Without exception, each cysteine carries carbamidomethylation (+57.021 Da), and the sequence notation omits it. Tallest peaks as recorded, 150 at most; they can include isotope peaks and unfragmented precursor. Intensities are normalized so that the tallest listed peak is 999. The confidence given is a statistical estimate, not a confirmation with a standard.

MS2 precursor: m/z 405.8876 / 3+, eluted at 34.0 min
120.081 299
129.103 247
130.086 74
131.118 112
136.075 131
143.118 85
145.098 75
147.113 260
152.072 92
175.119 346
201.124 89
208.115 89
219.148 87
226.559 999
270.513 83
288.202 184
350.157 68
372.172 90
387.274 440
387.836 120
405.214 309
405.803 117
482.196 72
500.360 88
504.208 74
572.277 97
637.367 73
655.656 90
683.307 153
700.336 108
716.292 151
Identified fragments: 175.12 = y1 +R; 288.20 = y2 +I; 387.27 = y3 +V; 500.36 = y4 +I; 372.17 = b3 +SFH; 716.29 = b6 +TQD; 120.08 = imm F
Proposed sequence: SFHTQDIVIR
Estimated probability: 99%
Modifications: none | Formula: C54H86N16O16 | Monoisotopic mass: 1214.6408 Da | Mass error: +0.2 ppm | Explained intensity: 30% | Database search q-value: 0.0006 | Stretches of unproven order: S1-H3, T4-D6

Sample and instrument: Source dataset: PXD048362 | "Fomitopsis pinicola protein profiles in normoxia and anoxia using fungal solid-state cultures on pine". The sample is from Fomitopsis pinicola. Protein digestion was performed with trypsin. The experiment used Orbitrap Exploris 480 as its mass spectrometer.